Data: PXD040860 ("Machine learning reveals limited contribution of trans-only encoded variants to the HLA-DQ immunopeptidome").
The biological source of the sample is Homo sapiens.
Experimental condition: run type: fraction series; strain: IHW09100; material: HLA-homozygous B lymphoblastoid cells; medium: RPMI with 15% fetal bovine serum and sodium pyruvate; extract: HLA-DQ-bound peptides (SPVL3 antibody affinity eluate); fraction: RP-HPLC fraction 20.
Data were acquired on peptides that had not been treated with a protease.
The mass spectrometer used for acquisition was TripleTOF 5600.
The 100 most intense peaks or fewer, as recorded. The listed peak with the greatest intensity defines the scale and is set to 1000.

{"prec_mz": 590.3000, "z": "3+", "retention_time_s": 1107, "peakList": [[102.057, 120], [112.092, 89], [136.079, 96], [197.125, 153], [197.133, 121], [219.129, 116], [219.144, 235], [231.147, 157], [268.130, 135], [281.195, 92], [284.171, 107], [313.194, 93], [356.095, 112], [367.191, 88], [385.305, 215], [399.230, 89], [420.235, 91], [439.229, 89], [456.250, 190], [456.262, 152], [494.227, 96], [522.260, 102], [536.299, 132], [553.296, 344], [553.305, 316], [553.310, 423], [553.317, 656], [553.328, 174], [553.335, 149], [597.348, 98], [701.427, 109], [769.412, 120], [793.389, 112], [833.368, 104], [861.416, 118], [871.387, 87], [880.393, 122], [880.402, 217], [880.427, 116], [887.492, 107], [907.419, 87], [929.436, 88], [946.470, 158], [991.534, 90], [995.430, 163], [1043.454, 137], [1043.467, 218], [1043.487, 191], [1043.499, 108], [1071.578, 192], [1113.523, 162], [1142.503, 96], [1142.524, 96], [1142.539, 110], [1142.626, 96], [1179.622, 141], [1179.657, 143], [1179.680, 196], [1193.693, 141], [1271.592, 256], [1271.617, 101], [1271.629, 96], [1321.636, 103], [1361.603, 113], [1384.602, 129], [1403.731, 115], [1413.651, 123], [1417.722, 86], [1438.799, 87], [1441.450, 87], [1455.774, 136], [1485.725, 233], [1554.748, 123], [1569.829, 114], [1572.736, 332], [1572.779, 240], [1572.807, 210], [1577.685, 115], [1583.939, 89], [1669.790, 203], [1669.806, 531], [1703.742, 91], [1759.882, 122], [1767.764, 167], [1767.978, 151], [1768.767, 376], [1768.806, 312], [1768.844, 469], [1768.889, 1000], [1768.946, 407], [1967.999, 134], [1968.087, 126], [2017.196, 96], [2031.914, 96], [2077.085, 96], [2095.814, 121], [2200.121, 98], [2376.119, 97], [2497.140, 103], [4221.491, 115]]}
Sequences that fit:
1) VPSTLEVYSCHPPRSP - 0.99
Theoretical neutral mass: 1767.8614 Da
Backbone bonds with an ion: 10 of 15
From protein: Interleukin-21 receptor (IL21R, Q9HBE5)
Precursor neutral mass: 1767.878 Da
Residues whose order the peaks leave open: T4-L5, C10-H11, P13-P16
Peak annotations: [(102.057, "Imm-E"), (136.079, "Imm-Y"), (197.125, "b2"), (284.171, "b3"), (367.191, "b4-H2O"), (399.230, "internal-PSTL"), (439.229, "y4-NH3"), (456.262, "y4"), (522.260, "y9 2+"), (536.299, "y5-NH3"), (553.310, "y5"), (793.389, "y7"), (880.402, "y8"), (1043.467, "y9"), (1142.539, "y10"), (1271.592, "y11"), (1485.725, "y13"), (1554.748, "y14-H2O"), (1572.736, "y14"), (1669.806, "y15"), (1768.889, "precursor")]